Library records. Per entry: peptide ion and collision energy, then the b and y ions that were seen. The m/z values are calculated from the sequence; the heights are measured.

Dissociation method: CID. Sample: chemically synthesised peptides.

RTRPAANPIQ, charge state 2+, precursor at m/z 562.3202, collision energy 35
977.564 [21] (b9)
967.532 [42] (y9)
866.484 [42] (y8)
767.427 [125] (b7)
710.383 [208] (y7)
653.384 [42] (b6)
582.347 [42] (b5)
511.310 [42] (b4)
489.286 [999] (b9++)
484.270 [333] (y9++)
471.256 [62] (y4)
433.746 [21] (y8++)
432.744 [437] (b8++)
414.257 [187] (b3)
384.217 [291] (b7++)
357.213 [166] (y3)
327.196 [21] (b6++)
258.156 [42] (b2)

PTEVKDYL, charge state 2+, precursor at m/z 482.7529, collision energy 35
867.446 [460] (y7)
833.404 [160] (b7)
766.398 [719] (y6)
670.341 [100] (b6)
637.356 [360] (y5)
555.314 [80] (b5)
538.287 [190] (y4)
434.227 [40] (y7++)
427.219 [280] (b4)
417.206 [999] (b7++)
410.192 [20] (y3)
383.703 [10] (y6++)
335.674 [20] (b6++)
328.150 [130] (b3)
295.165 [150] (y2)
278.160 [20] (b5++)
199.108 [260] (b2)

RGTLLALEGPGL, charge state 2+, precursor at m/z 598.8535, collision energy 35
1065.605 [70] (b11)
911.531 [699] (b9)
882.529 [10] (y9)
854.509 [999] (b8)
769.445 [80] (y8)
725.467 [689] (b7)
656.361 [210] (y7)
612.383 [350] (b6)
585.324 [200] (y6)
541.346 [300] (b5)
533.306 [400] (b11++)
504.795 [80] (b10++)
472.240 [360] (y5)
456.269 [30] (b9++)
428.262 [70] (b4)
427.758 [10] (b8++)
343.198 [500] (y4)
286.176 [380] (y3)

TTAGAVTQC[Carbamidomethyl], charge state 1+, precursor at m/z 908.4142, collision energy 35
730.373 [999] (b8)
706.319 [698] (y7)
635.282 [410] (y6)
602.314 [274] (b7)
578.260 [96] (y5)
507.223 [329] (y4)
501.267 [561] (b6)
408.155 [903] (y3)
402.198 [82] (b5)
307.107 [150] (y2)

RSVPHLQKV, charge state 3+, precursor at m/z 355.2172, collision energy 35
818.463 [20] (b7)
721.436 [20] (y6)
690.405 [120] (b6)
624.383 [60] (y5)
577.320 [180] (b5)
487.324 [460] (y4)
473.783 [589] (b8++)
454.272 [30] (y8++)
440.262 [370] (b4)
409.735 [759] (b7++)
374.240 [70] (y3)
361.221 [40] (y6++)
345.706 [250] (b6++)
343.209 [879] (b3)
312.695 [30] (y5++)
289.164 [999] (b5++)
246.181 [120] (y2)
244.140 [50] (b2)
220.634 [30] (b4++)
122.574 [10] (b2++)
118.086 [80] (y1)